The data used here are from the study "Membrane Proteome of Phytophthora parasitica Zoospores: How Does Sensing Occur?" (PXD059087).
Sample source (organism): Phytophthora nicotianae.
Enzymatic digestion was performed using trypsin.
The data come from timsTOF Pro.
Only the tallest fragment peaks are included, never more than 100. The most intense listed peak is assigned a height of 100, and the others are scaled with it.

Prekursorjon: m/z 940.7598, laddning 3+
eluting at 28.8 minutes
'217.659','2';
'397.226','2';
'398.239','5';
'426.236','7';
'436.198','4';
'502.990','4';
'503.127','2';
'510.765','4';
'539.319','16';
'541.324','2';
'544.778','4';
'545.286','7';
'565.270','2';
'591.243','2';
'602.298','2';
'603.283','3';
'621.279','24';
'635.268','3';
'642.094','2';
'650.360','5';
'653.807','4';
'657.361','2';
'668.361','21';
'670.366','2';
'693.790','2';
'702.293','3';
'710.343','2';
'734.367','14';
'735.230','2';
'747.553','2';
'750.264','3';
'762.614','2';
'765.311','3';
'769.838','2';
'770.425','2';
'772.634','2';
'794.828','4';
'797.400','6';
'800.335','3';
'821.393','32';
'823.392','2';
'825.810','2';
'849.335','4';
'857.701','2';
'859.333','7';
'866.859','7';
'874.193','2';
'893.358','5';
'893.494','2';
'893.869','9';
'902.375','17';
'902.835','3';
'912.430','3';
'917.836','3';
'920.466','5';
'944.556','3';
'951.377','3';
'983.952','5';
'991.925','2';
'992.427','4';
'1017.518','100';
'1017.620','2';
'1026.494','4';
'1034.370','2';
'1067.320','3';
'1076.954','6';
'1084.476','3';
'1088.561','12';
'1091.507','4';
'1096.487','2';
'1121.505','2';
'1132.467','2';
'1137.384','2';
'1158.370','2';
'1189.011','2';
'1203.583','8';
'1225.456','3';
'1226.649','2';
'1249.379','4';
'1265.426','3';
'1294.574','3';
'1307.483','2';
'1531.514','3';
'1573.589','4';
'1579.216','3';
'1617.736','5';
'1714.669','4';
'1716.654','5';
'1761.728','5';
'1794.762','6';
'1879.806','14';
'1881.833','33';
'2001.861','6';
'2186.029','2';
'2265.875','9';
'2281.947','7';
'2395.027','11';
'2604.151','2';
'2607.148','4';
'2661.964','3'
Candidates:
* TNPLLEEDNSC[Propionamide]DNTDAPVSIGQC[Carbamidomethyl]TR: 70%
Interpreted peaks:
398.24 a_4
426.24 b_4
436.20 y_3
539.32 b_5
544.78 y_10++
602.30 y_11++
621.28 y_5
650.36 b_6-H2O
668.36 b_6
734.37 y_6
797.40 b_7
821.39 y_7
912.43 b_8
920.47 y_8
1017.52 y_9
1026.49 b_9
1076.95 y_19++
1088.56 y_10
1096.49 b_10-NH3
1132.47 y_20-H2O++
1189.01 y_21-H2O++
1203.58 y_11
1294.57 y_23-NH3++
1714.67 b_15-H2O
1794.76 y_16
2281.95 y_20
2395.03 y_21